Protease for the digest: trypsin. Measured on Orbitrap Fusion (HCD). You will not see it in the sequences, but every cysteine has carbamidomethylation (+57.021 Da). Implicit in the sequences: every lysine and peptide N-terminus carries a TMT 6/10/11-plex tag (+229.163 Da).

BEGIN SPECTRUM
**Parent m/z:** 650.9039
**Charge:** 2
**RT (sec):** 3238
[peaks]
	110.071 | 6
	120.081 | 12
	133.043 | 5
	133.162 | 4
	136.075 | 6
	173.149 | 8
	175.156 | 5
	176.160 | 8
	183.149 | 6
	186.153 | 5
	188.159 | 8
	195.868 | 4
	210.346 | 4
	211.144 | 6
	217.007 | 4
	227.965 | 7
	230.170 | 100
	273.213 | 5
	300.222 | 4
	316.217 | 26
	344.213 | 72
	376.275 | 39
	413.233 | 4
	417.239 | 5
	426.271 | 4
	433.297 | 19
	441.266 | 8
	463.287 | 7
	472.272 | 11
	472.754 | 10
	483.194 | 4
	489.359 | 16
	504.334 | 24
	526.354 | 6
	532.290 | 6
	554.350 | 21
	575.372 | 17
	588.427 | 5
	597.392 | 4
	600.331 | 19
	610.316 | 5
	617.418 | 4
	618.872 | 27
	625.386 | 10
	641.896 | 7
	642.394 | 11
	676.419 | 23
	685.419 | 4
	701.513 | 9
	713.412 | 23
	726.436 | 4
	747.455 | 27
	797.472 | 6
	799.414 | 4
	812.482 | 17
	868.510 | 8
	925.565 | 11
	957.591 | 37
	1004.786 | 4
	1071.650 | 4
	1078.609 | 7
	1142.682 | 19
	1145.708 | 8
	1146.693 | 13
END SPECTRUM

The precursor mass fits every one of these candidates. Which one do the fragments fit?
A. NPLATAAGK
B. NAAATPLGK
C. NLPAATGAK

Select A (NPLATAAGK). A count of matched b and y ions gives 14 for A, 5 for B and 9 for C.

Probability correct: 99%
Peak labels: 376.275 -> y1 | 433.297 -> y2 | 504.334 -> y3 | 575.372 -> y4 | 676.419 -> y5 | 747.455 -> y6 | 957.591 -> y8 | 344.213 -> b1 | 441.266 -> b2 | 554.350 -> b3 | 625.386 -> b4 | 726.436 -> b5 | 797.472 -> b6 | 868.510 -> b7 | 316.217 -> a1 | 526.354 -> a3 | 597.392 -> a4 | 641.896 -> precursor-H2O++ | 642.394 -> precursor-NH3++ | 183.149 -> int(PL-CO) | 211.144 -> int(PL) | 230.170 -> cleaved tag